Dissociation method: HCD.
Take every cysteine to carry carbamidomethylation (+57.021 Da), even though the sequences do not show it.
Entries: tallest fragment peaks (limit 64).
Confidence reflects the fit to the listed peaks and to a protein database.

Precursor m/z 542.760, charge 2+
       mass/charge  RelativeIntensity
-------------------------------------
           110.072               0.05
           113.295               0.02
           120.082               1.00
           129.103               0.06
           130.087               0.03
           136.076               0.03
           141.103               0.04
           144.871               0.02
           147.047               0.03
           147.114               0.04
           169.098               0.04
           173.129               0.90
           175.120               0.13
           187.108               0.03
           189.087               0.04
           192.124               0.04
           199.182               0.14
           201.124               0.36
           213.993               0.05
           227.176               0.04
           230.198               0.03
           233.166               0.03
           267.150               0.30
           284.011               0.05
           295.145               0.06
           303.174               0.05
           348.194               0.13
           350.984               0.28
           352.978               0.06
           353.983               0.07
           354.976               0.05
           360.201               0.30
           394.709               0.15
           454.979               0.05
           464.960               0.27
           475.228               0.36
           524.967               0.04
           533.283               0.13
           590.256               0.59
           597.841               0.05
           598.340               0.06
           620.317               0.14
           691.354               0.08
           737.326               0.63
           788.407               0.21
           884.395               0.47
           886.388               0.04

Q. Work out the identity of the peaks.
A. 175.120: y1; 360.201: y3; 475.228: y4; 590.256: y5; 737.326: y6; 884.395: y7; 201.124: b2; 348.194: b3; 173.129: a2; 267.150: internal FF-CO; 295.145: internal FF; 120.082: imm. F

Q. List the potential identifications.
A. SLFFN(deam)DGQR (prob. 99%)

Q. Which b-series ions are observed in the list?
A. b2 and b3.